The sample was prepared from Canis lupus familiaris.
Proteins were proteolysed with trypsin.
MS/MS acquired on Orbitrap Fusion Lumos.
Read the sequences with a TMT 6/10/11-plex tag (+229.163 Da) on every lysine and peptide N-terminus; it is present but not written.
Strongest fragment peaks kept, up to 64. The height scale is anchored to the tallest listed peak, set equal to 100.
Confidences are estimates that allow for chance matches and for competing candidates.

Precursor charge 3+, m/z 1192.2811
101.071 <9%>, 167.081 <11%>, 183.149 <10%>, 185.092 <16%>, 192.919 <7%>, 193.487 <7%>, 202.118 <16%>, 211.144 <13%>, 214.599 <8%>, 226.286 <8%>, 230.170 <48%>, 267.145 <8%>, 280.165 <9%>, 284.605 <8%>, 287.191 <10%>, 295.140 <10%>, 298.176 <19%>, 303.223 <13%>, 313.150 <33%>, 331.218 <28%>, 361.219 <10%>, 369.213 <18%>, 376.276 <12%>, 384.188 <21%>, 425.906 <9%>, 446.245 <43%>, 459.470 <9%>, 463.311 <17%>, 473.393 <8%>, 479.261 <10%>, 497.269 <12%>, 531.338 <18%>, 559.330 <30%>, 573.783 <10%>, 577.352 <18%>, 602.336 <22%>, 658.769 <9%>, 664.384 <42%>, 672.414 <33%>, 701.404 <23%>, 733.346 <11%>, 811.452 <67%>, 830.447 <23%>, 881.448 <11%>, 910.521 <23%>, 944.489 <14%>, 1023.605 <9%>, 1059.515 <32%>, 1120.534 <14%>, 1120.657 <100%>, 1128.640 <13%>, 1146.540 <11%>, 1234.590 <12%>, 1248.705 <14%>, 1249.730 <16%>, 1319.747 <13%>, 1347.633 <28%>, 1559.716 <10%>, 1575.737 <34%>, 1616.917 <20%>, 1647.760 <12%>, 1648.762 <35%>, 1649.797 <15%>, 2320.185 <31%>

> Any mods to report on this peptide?
Modifications to report: none.

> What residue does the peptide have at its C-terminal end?
That is lysine (K).

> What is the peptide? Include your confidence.
TPSSVENDSSNLDPSQAPSLAQPLVFSNSK
Conf.: 0.99

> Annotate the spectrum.
376.276 is y1, 463.311 is y2, 577.352 is y3, 664.384 is y4, 811.452 is y5, 910.521 is y6, 1023.605 is y7, 1120.657 is y8, 1248.705 is y9, 1319.747 is y10, 1616.917 is y13, 331.218 is b1, 602.336 is b4, 701.404 is b5, 830.447 is b6, 944.489 is b7, 1059.515 is b8, 1146.540 is b9, 1347.633 is b11, 1575.737 is b13, 303.223 is a1, 167.081 is int. PS-H2O, 183.149 is int. PL-CO, 185.092 is int. PS, 211.144 is int. PL, 280.165 is int. PSL-H2O, 295.140 is int. PSQ-H2O, 298.176 is int. PSL, 313.150 is int. PSQ, 369.213 is int. APSL, 384.188 is int. PSQA, 497.269 is int. PSLAQ, 101.071 is immonium Q, 230.170 is whole tag